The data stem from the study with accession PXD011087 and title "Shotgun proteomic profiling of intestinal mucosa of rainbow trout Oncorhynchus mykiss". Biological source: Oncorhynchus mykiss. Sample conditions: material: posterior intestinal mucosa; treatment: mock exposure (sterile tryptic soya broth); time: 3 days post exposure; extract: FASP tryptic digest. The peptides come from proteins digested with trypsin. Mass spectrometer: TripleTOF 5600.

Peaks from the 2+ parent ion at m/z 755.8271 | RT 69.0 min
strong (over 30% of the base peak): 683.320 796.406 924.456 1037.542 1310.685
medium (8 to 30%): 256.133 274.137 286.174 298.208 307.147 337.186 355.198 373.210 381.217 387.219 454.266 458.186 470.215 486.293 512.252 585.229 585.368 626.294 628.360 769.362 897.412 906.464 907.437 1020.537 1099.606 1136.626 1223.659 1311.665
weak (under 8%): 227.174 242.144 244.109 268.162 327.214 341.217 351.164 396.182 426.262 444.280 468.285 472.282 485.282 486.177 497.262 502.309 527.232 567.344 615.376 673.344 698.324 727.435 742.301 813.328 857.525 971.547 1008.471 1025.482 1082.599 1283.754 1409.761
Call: [Gln->pyro-Glu]-QMGWQQALDYC[Carbamidomethyl]K
Assignment confidence: 90%
Modifications: cyclisation to pyroglutamate on the N-terminus and carbamidomethylation on C11
Formula: C66H95N17O20S2
Monoisotopic mass: 1509.6381 Da
Mass error: +1.0 ppm
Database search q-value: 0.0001
Source protein: C-type lectin domain-containing protein (LOC110491340, A0A060XZ77)
Organism: Oncorhynchus mykiss
Neutral mass: 1509.640 Da
Order not shown by the fragments: Q1-W4, C11-K12
Assigned peaks:
307.147,y(2)
470.215,y(3)
585.229,y(4)
698.324,y(5)
769.362,y(6)
897.412,y(7)
1025.482,y(8)
486.177,b(4)
742.301,b(6)
813.328,b(7)
1008.471,y(8)-NH3
458.186,a(4)